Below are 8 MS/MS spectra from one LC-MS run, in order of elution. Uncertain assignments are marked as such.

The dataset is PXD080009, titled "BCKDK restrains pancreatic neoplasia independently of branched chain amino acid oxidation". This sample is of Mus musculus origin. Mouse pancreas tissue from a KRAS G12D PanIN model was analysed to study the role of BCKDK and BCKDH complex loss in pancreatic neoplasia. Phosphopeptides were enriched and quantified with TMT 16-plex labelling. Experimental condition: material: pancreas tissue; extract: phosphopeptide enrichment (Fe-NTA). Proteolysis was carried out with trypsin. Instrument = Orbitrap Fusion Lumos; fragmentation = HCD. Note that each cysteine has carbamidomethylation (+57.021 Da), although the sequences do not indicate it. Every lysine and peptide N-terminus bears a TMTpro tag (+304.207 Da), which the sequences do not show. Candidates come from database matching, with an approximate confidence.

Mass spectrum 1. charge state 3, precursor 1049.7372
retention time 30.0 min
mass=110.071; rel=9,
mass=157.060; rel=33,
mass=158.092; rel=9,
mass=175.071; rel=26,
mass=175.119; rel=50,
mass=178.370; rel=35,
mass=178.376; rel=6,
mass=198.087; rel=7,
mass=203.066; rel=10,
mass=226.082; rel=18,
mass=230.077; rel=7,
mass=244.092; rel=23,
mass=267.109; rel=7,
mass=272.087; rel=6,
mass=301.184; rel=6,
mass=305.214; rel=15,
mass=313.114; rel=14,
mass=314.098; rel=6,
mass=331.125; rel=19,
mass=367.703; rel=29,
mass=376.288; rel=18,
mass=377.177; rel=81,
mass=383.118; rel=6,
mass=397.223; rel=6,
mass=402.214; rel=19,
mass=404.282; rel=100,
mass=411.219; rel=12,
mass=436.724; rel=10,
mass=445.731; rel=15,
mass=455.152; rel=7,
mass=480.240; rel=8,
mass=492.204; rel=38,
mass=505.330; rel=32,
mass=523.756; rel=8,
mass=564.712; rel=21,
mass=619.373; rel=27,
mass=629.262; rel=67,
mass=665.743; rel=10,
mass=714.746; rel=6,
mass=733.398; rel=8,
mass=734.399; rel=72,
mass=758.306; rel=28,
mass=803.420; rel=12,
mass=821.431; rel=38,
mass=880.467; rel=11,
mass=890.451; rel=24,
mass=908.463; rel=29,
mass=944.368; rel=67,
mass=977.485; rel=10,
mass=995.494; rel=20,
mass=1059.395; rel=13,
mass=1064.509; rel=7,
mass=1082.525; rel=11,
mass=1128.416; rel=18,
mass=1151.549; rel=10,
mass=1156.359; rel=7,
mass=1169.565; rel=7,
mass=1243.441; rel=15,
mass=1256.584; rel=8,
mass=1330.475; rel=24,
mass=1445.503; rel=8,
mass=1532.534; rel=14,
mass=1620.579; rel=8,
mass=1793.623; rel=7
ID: VTNDSSSSSSSSSSDSDS[+79.9663]DGEEHDSDR [99%]
Molecular formula: C108[13C]7H181N34[15N]2O65P
Identified fragments: 110.07 imm. H, 157.06 int(SS-H2O), 158.09 y1-NH3, 175.07 int(SS), 175.12 y1, 203.07 int(DS), 230.08 int(ND), 267.11 int(EH), 305.21 intact tag, 313.11 int(TND-H2O), 331.13 int(TND), 376.29 a1, 377.18 y3, 404.28 b1, 455.15 int(HDSD), 492.20 y4, 505.33 b2, 564.71 y10-H3PO4^2+, 619.37 b3, 629.26 y5, 665.74 y12-H3PO4^2+, 734.40 b4, 758.31 y6, 803.42 b5-H2O, 821.43 b5, 880.47 a6, 890.45 b6-H2O, 908.46 b6, 944.37 y8, 977.49 b7-H2O, 995.49 b7, 1059.40 y9, 1064.51 b8-H2O, 1082.53 b8, 1128.42 y10-H3PO4, 1151.55 b9-H2O, 1169.57 b9, 1243.44 y11-H3PO4, 1256.58 b10, 1330.48 y12-H3PO4, 1445.50 y13-H3PO4, 1532.53 y14-H3PO4, 1793.62 y17-H3PO4

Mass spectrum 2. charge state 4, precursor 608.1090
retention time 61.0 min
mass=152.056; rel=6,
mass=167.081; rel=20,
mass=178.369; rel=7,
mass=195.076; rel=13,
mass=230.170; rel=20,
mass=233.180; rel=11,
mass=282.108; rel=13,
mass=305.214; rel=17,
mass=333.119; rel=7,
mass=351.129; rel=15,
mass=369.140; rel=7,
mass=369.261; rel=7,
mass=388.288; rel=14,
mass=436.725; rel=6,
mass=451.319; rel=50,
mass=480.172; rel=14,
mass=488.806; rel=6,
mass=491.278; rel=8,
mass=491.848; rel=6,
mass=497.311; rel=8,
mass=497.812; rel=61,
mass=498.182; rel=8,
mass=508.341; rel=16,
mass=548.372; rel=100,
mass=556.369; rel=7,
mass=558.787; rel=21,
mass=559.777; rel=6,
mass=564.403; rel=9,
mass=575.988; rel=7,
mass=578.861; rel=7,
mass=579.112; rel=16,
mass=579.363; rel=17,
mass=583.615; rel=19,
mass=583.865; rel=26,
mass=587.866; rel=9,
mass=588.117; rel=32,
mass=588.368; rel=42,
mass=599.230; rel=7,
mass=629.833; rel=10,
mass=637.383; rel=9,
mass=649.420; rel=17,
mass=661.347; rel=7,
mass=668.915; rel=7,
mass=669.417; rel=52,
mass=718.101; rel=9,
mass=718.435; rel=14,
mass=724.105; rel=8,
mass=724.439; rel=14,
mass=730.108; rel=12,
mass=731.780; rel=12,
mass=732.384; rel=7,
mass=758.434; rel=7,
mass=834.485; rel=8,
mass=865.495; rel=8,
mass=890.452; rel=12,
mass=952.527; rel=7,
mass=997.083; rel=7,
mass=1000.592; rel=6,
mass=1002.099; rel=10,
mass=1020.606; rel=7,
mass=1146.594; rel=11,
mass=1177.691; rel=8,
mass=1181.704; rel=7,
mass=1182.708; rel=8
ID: KSST[+79.9663]PEEVKK [60%]; KSS[+79.9663]TPEEVKK [5%]
The doubt is over which residue is modified.
Identified fragments for the first candidate: 305.21 intact tag, 369.26 b1^2+, 451.32 y1, 491.85 y3^2+, 497.81 b4-H3PO4^2+, 556.37 y4^2+, 583.62 prec-H3PO4^4+, 583.87 prec-H3PO4^4+ isotope, 669.42 y6^2+

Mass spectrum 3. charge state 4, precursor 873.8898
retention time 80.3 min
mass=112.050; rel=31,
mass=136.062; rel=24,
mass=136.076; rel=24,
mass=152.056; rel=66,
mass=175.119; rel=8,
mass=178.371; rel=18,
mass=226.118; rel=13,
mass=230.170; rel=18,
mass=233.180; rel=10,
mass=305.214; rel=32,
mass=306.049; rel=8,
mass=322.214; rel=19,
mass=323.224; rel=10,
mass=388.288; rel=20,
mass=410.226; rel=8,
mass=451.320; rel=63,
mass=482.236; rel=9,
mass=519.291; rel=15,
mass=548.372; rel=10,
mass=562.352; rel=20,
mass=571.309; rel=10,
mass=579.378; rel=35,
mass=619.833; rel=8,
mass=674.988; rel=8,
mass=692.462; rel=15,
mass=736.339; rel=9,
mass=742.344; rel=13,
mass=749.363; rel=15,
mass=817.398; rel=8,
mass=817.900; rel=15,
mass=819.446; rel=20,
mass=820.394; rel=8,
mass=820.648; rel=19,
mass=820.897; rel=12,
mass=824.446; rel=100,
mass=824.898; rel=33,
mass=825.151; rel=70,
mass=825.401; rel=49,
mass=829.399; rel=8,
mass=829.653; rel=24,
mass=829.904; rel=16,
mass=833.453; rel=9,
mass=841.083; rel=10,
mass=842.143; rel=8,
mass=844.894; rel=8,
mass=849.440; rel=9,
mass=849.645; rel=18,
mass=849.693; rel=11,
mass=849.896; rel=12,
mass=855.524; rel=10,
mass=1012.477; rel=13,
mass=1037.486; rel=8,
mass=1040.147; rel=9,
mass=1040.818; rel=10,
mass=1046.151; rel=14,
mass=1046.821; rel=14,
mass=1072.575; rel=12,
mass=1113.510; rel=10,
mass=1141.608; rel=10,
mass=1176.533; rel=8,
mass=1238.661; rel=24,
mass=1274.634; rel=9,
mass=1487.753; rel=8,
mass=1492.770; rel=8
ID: RLS[+79.9663]S[+79.9663]GGGGGGGSSSSRYEDSDGCYLQK [15%]; RLS[+79.9663]SGGGGGGGSSSS[+79.9663]RYEDSDGCYLQK [10%]; RLS[+79.9663]SGGGGGGGS[+79.9663]SSSRYEDSDGCYLQK [10%]; RLS[+79.9663]SGGGGGGGSSS[+79.9663]SRYEDSDGCYLQK [10%]
The doubt is over which residue is modified.
Identified fragments for the first candidate: 136.08 imm. Y, 305.21 intact tag, 322.21 b3-H3PO4^2+, 451.32 y1, 562.35 y2-NH3, 579.38 y2, 692.46 y3, 855.52 y4, 1072.58 y6, 1274.63 y8

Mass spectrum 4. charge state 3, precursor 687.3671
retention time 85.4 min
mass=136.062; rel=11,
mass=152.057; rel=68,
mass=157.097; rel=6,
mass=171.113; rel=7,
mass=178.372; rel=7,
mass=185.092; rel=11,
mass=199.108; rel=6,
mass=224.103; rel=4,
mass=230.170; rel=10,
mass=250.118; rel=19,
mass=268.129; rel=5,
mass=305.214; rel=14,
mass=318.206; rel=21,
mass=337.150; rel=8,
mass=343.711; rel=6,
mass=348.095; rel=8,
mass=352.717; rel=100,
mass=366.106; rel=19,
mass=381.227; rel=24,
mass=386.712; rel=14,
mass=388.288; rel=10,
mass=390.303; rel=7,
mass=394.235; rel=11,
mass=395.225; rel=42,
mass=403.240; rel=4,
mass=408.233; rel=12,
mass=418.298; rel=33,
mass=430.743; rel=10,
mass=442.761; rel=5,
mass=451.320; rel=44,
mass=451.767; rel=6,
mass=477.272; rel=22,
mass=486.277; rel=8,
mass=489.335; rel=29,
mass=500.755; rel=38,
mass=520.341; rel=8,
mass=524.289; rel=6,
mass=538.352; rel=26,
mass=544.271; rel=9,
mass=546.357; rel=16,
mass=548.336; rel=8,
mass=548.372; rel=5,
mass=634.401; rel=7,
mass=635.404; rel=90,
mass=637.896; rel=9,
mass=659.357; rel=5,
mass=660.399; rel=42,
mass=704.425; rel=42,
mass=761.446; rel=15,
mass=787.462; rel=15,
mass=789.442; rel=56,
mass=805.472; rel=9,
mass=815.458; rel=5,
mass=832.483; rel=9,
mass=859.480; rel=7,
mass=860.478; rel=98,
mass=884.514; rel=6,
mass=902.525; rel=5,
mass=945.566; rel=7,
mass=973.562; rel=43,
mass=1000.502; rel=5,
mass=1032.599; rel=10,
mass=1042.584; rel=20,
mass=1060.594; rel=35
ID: LAGNEALSPTS[+79.9663]PSK [98%]
Molecular formula: C74[13C]14H149N18[15N]4O31P
Identified fragments: 157.10 int(SP-CO), 171.11 int(PT-CO), 185.09 int(SP), 199.11 int(PT), 305.21 intact tag, 318.21 y3^2+, 348.10 int(PTS[+79.9663]-H2O), 352.72 y4-H3PO4^2+, 366.11 int(PTS[+79.9663]), 390.30 a1, 403.24 y5-H3PO4^2+, 418.30 b1, 451.32 y1, 451.77 y6-H3PO4^2+, 489.34 b2, 500.76 y6^2+, 520.34 y2-H2O, 538.35 y2, 544.27 y7^2+, 546.36 b3, 635.40 y3, 660.40 b4, 704.43 y4-H3PO4, 761.45 a5, 789.44 b5, 805.47 y5-H3PO4, 832.48 a6, 860.48 b6, 902.53 y6-H3PO4, 945.57 a7, 973.56 b7, 1000.50 y6, 1032.60 a8, 1042.58 b8-H2O, 1060.59 b8

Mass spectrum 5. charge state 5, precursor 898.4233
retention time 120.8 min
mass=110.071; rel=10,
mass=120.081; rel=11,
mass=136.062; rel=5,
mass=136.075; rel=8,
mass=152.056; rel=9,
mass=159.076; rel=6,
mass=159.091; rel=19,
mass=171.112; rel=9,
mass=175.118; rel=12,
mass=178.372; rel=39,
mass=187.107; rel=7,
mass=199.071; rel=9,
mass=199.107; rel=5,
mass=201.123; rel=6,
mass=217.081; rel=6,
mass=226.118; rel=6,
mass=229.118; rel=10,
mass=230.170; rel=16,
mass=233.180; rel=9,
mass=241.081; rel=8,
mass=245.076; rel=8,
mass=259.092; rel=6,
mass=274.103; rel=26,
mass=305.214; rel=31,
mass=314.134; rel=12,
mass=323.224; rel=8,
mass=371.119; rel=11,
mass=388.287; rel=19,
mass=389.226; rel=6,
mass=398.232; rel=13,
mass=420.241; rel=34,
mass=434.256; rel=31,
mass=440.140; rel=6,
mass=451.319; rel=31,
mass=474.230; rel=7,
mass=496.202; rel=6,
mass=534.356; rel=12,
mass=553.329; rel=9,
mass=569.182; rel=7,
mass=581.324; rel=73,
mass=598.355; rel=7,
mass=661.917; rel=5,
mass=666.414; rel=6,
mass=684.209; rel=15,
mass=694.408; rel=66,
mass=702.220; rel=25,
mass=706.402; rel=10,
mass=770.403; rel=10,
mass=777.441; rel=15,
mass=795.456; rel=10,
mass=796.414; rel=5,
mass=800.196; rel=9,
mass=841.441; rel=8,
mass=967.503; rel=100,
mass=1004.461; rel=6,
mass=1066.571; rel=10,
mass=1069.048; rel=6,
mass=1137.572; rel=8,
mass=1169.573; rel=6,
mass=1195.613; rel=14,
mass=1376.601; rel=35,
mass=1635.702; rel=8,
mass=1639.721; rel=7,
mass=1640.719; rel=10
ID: EFITGDVEPTDAESAWHS[+79.9663]ENEEEDKLAGDM[+15.9949]K [65%]; EFITGDVEPTDAES[+79.9663]AWHSENEEEDKLAGDM[+15.9949]K [15%]; EFITGDVEPT[+79.9663]DAESAWHSENEEEDKLAGDM[+15.9949]K [5%]
The doubt is over which residue is modified.
Identified fragments for the first candidate: 110.07 imm. H, 120.08 imm. F, 159.08 int(TG), 159.09 imm. W, 171.11 int(PT-CO), 199.07 int(TD-H2O), 199.11 int(PT), 201.12 int(VE-CO), 217.08 int(TD), 229.12 int(VE), 241.08 int(EE-H2O), 245.08 int(ED), 259.09 int(EE), 274.10 int(TGD), 305.21 intact tag, 314.13 int(PTD), 434.26 b1, 451.32 y1, 534.36 y2-CH4SO, 553.33 a2, 581.32 b2, 598.36 y2, 666.41 a3, 694.41 b3, 706.40 y4-CH4SO, 770.40 y4, 777.44 b4-H2O, 795.46 b4, 841.44 y5, 967.50 b6, 1066.57 b7, 1169.57 y15-H3PO4^2+, 1195.61 b8

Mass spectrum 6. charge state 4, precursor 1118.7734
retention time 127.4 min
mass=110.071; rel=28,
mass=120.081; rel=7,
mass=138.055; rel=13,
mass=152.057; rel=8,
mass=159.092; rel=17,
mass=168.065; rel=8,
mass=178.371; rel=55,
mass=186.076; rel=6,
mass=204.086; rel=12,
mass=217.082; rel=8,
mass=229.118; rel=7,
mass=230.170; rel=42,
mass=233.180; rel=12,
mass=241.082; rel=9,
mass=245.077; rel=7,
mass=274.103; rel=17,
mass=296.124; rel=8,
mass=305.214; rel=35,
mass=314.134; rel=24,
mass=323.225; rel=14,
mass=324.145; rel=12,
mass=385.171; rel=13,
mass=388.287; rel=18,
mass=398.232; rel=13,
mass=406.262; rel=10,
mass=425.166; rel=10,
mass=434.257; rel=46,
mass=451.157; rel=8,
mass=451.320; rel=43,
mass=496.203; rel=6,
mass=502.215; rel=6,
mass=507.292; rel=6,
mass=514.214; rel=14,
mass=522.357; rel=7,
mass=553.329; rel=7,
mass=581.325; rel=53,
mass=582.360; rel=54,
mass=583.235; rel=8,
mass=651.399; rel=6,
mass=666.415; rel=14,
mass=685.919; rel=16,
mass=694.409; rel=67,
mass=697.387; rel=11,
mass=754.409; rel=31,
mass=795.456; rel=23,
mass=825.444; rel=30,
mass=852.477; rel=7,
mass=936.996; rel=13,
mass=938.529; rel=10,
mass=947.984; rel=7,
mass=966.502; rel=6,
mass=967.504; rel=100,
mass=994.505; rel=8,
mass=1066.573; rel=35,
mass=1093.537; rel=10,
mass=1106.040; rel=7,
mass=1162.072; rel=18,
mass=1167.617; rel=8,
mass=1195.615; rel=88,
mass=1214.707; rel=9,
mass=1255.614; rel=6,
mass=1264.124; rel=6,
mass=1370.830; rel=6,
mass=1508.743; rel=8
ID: EFITGDVEPTDAES[+79.9663]AWHSENEEEDKLAGDMK [50%]; EFITGDVEPTDAESAWHS[+79.9663]ENEEEDKLAGDMK [45%]
The doubt is over which residue is modified.
Identified fragments for the first candidate: 110.07 imm. H, 120.08 imm. F, 159.09 imm. W, 217.08 int(TD), 229.12 int(VE), 245.08 int(ED), 274.10 int(TGD), 296.12 int(PTD-H2O), 305.21 intact tag, 314.13 int(PTD), 324.15 int(WH), 385.17 int(PTDA), 406.26 a1, 434.26 b1, 451.32 y1, 514.21 int(PTDAE), 553.33 a2, 581.33 b2, 582.36 y2, 666.42 a3, 685.92 y7^2+, 694.41 b3, 697.39 y3, 754.41 y4, 795.46 b4, 825.44 y5, 852.48 b5, 937.00 y11^2+, 938.53 y6, 967.50 b6, 1066.57 b7, 1093.54 y14-NH3^2+, 1162.07 y15-NH3^2+, 1167.62 a8, 1195.62 b8, 1370.83 y7, 1508.74 b11

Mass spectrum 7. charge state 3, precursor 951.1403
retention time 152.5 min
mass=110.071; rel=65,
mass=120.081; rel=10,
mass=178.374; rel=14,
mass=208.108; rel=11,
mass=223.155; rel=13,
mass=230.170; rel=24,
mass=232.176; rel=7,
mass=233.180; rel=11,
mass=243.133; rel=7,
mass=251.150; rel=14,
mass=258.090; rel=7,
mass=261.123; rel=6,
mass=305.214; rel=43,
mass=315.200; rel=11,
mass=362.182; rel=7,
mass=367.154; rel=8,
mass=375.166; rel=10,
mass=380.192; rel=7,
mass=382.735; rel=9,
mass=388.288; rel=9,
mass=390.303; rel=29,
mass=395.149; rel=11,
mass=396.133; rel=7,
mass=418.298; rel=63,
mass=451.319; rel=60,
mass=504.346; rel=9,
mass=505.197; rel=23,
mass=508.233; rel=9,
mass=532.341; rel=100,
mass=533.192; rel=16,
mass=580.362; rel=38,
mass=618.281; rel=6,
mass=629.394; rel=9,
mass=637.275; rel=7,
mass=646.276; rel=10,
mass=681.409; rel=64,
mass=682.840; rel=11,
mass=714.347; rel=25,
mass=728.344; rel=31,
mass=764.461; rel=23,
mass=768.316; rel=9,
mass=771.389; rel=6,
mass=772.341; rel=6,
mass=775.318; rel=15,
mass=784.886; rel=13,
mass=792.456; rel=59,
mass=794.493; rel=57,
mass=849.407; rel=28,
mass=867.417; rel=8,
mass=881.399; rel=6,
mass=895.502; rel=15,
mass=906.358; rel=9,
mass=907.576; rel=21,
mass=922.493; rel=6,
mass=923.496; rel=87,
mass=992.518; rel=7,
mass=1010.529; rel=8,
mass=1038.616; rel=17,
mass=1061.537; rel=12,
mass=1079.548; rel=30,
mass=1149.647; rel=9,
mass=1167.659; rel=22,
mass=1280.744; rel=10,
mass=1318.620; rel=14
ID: INPYMSS[+79.9663]PCHIEMILTEK [98%]
Molecular formula: C110[13C]14H202N25[15N]4O38PS3
Identified fragments: 110.07 imm. H, 223.16 int(HI-CO), 243.13 int(IE), 251.15 int(HI), 258.09 int(PC), 261.12 int(PY), 305.21 intact tag, 362.18 int(HIE-H2O), 375.17 int(NPY), 380.19 int(HIE), 390.30 a1, 395.15 int(PCH), 418.30 b1, 451.32 y1, 504.35 a2, 508.23 int(PCHI), 532.34 b2, 580.36 y2, 629.39 b3, 637.28 int(PCHIE), 681.41 y3, 764.46 a4, 768.32 int(PCHIEM), 792.46 b4, 794.49 y4, 895.50 a5, 907.58 y5, 923.50 b5, 992.52 b6-H2O, 1010.53 b6, 1038.62 y6, 1079.55 b7-H3PO4, 1149.65 y7-H2O, 1167.66 y7, 1280.74 y8

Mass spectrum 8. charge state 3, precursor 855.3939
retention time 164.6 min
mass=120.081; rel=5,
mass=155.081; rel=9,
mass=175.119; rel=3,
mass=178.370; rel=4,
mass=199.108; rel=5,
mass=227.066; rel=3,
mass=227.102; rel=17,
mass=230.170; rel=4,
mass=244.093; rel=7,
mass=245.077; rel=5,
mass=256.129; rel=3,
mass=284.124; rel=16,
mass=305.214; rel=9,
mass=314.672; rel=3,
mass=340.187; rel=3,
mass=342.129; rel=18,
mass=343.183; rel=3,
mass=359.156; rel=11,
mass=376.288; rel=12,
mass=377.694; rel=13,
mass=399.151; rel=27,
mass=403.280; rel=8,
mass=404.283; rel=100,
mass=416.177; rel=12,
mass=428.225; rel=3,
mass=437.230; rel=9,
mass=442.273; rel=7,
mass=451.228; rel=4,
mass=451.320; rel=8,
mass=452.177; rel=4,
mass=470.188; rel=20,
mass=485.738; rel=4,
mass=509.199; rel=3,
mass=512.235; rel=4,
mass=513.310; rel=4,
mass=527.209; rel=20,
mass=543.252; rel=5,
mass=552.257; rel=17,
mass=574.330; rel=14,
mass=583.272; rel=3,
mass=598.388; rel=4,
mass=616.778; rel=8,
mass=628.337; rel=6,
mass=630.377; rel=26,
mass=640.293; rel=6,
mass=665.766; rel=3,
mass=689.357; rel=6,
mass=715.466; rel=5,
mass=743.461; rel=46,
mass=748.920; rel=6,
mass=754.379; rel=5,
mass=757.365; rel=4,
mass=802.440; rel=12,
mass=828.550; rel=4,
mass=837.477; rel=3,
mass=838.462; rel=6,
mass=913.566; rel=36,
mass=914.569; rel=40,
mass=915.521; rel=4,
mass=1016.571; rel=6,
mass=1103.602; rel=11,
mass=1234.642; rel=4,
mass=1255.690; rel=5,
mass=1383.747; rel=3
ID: HADGS[+79.9663]FSDEMSTILDNLATR [98%]
Molecular formula: C98[13C]7H168N27[15N]2O41PS
Identified fragments: 120.08 imm. F, 175.12 y1, 305.21 intact tag, 314.67 b3^2+, 343.18 b4^2+, 377.69 b5-H3PO4^2+, 442.27 b1, 451.23 b6-H3PO4^2+, 513.31 b2, 552.26 b8-H3PO4^2+, 574.33 y5, 616.78 b9-H3PO4^2+, 628.34 b3, 665.77 b9^2+, 689.36 y6, 754.38 b5-H3PO4, 802.44 y7, 915.52 y8, 1016.57 y9, 1103.60 y10, 1234.64 y11